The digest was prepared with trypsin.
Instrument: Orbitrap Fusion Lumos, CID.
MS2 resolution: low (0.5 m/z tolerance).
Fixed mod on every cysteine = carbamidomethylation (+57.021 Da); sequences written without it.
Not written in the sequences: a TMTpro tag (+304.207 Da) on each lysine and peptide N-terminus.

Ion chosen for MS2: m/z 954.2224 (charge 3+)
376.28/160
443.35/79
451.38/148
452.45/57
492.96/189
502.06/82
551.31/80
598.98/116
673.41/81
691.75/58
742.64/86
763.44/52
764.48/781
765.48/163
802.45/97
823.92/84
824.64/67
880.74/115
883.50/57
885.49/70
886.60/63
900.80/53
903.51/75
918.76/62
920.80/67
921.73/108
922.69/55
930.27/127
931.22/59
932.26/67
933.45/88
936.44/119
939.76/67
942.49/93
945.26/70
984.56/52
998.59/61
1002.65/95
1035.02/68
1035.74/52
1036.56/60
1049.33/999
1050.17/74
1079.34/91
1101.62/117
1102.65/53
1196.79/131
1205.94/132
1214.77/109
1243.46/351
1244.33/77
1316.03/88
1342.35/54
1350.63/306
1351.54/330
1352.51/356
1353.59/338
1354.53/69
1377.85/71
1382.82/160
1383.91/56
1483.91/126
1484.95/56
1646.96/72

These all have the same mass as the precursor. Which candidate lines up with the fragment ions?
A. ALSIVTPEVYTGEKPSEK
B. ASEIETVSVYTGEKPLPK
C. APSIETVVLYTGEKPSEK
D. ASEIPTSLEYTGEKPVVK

C (APSIETVVLYTGEKPSEK). Totals of matched b and y ions: 16 for A, 7 for B, 23 for C and 7 for D.

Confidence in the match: 99%
Ion assignments: 1049.33 b14++ | 764.48 y4 | 1243.46 y17++ | 765.48 y4 iso1 | 376.28 b1 | 1382.82 y7 | 451.38 y1 | 1205.94 b17++ | 1196.79 y5 | 930.27 y11++ | 1483.91 y8 | 1101.62 b8 | 598.98 y5++ or b9-H2O++ | 880.74 y10++ | 1214.77 b9 | 802.45 b5 | 1002.65 b7 | 742.64 y8++ | 823.92 y9++ or b13-H2O++ | 502.06 b7++ | 673.41 b4 | 903.51 b6 | 1377.85 b10 | 885.49 b6-H2O | 452.45 y1 iso1 | 1383.91 y7 iso1 | 1484.95 y8 iso1 | 1102.65 b8 iso1 | 984.56 b7-H2O